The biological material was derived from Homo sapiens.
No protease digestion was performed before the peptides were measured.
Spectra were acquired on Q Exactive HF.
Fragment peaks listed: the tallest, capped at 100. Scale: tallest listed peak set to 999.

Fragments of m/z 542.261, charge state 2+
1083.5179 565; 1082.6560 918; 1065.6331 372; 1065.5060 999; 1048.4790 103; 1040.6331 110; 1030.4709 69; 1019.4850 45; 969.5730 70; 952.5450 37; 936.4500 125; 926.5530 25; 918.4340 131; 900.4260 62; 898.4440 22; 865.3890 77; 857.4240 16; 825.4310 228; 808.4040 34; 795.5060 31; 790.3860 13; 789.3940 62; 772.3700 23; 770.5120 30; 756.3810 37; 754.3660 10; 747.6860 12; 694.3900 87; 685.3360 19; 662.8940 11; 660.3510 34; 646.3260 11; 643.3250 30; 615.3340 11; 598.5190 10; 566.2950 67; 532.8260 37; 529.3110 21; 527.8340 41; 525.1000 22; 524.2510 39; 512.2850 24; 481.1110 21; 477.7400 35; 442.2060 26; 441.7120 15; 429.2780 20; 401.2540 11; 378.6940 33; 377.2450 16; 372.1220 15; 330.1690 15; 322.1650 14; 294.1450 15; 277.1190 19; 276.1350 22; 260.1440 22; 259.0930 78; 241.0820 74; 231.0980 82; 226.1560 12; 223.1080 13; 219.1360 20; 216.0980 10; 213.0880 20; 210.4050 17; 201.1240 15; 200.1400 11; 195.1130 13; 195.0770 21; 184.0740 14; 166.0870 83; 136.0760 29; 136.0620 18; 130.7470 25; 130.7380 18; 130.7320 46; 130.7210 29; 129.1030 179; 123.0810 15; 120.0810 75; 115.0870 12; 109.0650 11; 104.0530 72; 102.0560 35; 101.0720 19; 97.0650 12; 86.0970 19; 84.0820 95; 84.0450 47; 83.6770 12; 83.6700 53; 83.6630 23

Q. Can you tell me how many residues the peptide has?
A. Residue count: 9.

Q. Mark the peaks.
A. Imm-E-18 = 84.0450, Imm-K-17 = 84.0820, Imm-Q = 101.0720, a1 = 102.0560, Imm-M = 104.0530, Imm-F = 120.0810, y1 = 166.0870, a2 = 231.0980, b2-18 = 241.0820, b2 = 259.0930, y2-18 = 276.1350, y2-17 = 277.1190, y2 = 294.1450, b3-18 = 372.1220, KKGS internal = 401.2540, y8^2 = 477.7400, y5 = 566.2950, b5 = 646.3260, b6-18 = 685.3360, y6 = 694.3900, b7-18 = 772.3700, b7 = 790.3860, y7-17 = 808.4040, y7 = 825.4310, b8-18 = 900.4260, b8 = 918.4340, prec = 1083.5179

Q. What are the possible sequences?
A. EEMKKGSQF - 99%

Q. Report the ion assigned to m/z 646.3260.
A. m/z 646.3260 = b5; the first 5 residues (EEMKK), charge 1+.

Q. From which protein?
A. Bifunctional glutamate/proline--tRNA ligase (EPRS1, P07814), residues 324 to 332.

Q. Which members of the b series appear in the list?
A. b2, b5, b7 and b8.

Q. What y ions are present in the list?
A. y1, y2, y5, y6, y7 and y8.